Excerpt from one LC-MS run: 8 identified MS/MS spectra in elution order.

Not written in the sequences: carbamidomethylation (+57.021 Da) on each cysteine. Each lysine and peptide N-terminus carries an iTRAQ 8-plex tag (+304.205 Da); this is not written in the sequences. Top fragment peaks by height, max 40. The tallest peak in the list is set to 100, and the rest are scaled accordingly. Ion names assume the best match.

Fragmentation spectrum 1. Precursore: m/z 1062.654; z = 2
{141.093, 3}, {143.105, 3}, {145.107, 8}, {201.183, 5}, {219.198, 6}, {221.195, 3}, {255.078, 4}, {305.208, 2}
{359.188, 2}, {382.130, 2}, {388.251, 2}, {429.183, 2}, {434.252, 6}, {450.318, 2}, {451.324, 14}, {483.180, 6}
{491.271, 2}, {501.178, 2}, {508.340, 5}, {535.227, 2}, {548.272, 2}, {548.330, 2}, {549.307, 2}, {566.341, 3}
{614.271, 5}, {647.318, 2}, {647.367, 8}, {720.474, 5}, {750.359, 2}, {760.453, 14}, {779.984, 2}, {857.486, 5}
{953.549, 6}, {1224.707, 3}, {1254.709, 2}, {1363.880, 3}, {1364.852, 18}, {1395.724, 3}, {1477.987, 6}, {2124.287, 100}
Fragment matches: 451.324 [y1 +K]; 566.341 [y2 +D]; 1364.852 [y7]; 1477.987 [y8 +L]; 434.252 [b1 +E]; 491.271 [b2 +G]; 647.367 [b4 +GV]; 760.453 [b5 +L]; 857.486 [b6 +P]; 779.984 [b10^2]; 548.330 [y2-H2O]; 549.307 [y2-NH3]; 2124.287 [parent]; 305.208 [tag ion]
Peptide: EGGVLPGIKVDK
Conf.: firm
Also possible: nothing close
Backbone bonds with an ion: 7 of 11

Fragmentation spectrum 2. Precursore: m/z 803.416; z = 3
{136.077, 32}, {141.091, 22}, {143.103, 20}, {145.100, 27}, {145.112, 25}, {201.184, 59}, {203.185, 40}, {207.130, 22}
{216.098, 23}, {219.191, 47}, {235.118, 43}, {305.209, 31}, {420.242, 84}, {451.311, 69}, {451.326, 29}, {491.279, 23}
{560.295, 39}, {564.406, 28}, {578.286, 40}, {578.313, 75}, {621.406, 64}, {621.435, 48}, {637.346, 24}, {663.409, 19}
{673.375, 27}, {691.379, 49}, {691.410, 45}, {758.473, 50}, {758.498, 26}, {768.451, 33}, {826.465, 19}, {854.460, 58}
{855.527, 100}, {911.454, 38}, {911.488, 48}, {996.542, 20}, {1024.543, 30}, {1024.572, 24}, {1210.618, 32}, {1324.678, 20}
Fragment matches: 451.311 [y1 +K]; 564.406 [y2 +I]; 621.435 [y3 +G]; 758.473 [y4 +H]; 855.527 [y5 +P]; 420.242 [b1 +D]; 491.279 [b2 +A]; 578.313 [b3 +S]; 691.379 [b4 +L]; 854.460 [b5 +Y]; 911.488 [b6 +G]; 1024.572 [b7 +L]; 1210.618 [b9 +GE]; 1324.678 [b10 +N]; 560.295 [b3-H2O]; 673.375 [b4-H2O]; 663.409 [a4]; 826.465 [a5]; 207.130 [int(PH-CO)]; 216.098 [int(NT)]; 235.118 [int(PH)]; 136.077 [imm. Y]; 305.209 [tag ion]
Peptide: DASLYGLGENTQPHGIK
Conf.: firm
Also possible: nothing close
Backbone bonds with an ion: 14 of 16

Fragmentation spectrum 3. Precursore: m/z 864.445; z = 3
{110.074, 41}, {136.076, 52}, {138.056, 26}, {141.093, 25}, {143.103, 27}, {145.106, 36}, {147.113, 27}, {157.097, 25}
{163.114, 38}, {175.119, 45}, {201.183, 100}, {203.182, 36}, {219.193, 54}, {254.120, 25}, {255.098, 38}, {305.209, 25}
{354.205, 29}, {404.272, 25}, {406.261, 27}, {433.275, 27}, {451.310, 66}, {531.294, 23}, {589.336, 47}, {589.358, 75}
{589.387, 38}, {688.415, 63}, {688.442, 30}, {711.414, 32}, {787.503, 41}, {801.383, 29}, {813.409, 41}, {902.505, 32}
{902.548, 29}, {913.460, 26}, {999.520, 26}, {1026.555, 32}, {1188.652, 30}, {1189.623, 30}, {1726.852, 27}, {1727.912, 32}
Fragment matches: 451.310 [y1 +K]; 433.275 [b2 +GA]; 589.358 [b4 +GV]; 688.442 [b5 +V]; 787.503 [b6 +V]; 902.505 [b7 +D]; 136.076 [imm. Y]; 305.209 [tag ion]
Peptide: GAGVVVDFTEPSSVYDNVK
Conf.: good
Also possible: nothing close
Backbone bonds with an ion: 6 of 18

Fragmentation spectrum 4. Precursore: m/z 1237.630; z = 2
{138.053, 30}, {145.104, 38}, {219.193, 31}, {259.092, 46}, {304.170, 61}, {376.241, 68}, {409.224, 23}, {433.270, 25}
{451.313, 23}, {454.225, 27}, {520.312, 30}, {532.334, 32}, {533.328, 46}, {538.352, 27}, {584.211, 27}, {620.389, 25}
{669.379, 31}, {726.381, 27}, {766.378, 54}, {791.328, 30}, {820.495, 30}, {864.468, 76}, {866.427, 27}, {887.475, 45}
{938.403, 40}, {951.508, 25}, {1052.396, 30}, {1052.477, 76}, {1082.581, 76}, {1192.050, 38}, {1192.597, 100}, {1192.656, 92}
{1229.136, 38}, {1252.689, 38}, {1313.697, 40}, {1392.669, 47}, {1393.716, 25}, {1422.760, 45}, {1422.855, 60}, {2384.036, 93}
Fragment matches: 532.334 [y4]; 669.379 [y5 +H]; 726.381 [y6 +G]; 1082.581 [y9 +GWL]; 1252.689 [y11 +AV]; 1422.760 [y13 +GI]; 376.241 [b1 +A]; 433.270 [b2 +G]; 520.312 [b3 +S]; 766.378 [b5 +MD]; 1052.477 [b8 +NGD]; 1392.669 [b12]; 1229.136 [parent-NH3^2]
Peptide: AGSMDNGDGIAVGWLGHPIFR
Conf.: firm
Also possible: nothing close
Backbone bonds with an ion: 10 of 20

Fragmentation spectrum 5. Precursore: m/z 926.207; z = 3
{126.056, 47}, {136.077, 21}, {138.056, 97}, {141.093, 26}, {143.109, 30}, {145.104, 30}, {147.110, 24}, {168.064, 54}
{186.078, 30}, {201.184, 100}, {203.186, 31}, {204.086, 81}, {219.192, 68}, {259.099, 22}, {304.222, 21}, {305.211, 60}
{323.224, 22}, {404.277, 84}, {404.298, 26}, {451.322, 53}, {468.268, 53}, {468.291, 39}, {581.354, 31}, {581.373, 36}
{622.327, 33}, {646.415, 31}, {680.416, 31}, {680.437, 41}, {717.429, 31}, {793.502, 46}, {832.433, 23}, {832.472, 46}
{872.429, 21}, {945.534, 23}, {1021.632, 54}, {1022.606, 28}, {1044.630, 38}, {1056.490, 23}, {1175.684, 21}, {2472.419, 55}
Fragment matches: 451.322 [y1 +K]; 404.277 [b1 +V]; 646.415 [b3 +LE]; 717.429 [b4 +A]; 832.472 [b5 +D]; 945.534 [b6 +I]; 1044.630 [b7 +V]; 581.354 [y2-NH3]; 1021.632 [y17-H2O^2]; 305.211 [tag ion]
Peptide: VLEADIVVVGVGGRPQTALFK
Conf.: good
Also possible: nothing close
Backbone bonds with an ion: 7 of 20

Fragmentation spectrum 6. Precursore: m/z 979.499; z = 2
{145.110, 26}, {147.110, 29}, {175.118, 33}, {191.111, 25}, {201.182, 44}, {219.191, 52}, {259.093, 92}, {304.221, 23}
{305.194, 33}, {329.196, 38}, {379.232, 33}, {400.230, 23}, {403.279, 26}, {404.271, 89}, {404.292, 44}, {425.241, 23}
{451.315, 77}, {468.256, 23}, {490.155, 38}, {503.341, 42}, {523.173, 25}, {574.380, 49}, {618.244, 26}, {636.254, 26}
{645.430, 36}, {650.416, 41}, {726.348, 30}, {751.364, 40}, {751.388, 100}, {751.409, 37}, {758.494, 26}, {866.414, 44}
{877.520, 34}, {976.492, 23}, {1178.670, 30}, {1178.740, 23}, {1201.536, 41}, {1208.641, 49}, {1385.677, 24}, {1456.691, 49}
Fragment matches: 175.118 [y1 +R]; 329.196 [y3 +PG]; 400.230 [y4 +A]; 751.388 [y7 +GFF]; 404.271 [b1 +V]; 503.341 [b2 +V]; 574.380 [b3 +A]; 645.430 [b4 +A]; 758.494 [b5 +L]
Peptide: VVAALGYDNGFFAPGR
Conf.: firm
Also possible: nothing close
Backbone bonds with an ion: 9 of 15

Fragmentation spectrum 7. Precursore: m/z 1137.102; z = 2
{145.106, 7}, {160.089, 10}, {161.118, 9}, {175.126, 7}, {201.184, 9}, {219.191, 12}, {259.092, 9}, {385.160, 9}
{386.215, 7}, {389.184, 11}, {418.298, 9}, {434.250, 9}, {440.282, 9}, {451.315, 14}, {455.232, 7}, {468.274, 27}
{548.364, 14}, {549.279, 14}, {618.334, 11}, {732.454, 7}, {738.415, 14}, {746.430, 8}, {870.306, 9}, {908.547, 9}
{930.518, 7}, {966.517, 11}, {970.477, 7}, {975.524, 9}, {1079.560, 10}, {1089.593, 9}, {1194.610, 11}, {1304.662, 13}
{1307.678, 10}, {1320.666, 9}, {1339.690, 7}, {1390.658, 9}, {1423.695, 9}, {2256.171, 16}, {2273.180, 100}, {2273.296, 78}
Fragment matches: 618.334 [y5]; 930.518 [y8 +QAI]; 1194.610 [y10 +YT]; 1307.678 [y11 +L]; 468.274 [b1 +Y]; 738.415 [b4 +AQA]; 966.517 [b6 +ID]; 440.282 [a1]; 2273.180 [parent]
Peptide: YAQAIDLYTQAIELNSR
Conf.: good
Also possible: nothing close
Backbone bonds with an ion: 6 of 16

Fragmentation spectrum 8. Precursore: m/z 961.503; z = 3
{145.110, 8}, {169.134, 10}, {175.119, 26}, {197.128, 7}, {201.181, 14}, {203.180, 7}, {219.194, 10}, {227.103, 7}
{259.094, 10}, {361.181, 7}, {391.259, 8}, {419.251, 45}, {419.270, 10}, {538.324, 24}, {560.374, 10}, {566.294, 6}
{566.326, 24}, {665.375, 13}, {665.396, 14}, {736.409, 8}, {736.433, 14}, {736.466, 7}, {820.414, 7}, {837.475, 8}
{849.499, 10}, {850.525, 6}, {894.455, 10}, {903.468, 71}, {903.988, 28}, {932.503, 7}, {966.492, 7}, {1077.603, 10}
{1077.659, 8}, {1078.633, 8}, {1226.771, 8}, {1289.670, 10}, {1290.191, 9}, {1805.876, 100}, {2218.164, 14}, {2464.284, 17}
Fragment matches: 175.119 [y1 +R]; 837.475 [y6]; 966.492 [y7 +E]; 1805.876 [y15]; 903.468 [y15^2]; 2218.164 [y19]; 2464.284 [y21 +FV]; 419.251 [b1 +N]; 566.326 [b2 +F]; 665.396 [b3 +V]; 736.433 [b4 +A]; 849.499 [b5 +I]; 1077.603 [b7 +LD]; 820.414 [y6-NH3]; 894.455 [y15-H2O^2]; 1289.670 [b20-NH3^2]; 391.259 [a1]; 538.324 [a2]; 169.134 [int(PV-CO)]; 197.128 [int(PV)]; 1290.191 [b20-NH3^2 M+1]
Peptide: NFVAILDPVTGEAEREYWSLLR
Conf.: good
Also possible: nothing close
Backbone bonds with an ion: 9 of 21

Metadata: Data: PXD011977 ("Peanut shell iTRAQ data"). Biological source: Arachis hypogaea. Conditions of this sample: run type: fraction series; material: shell; extract: high-pH reversed-phase peptide fraction; itraq channels: mixed treatment conditions. Protease for the digest: trypsin. Instrument = TripleTOF 5600.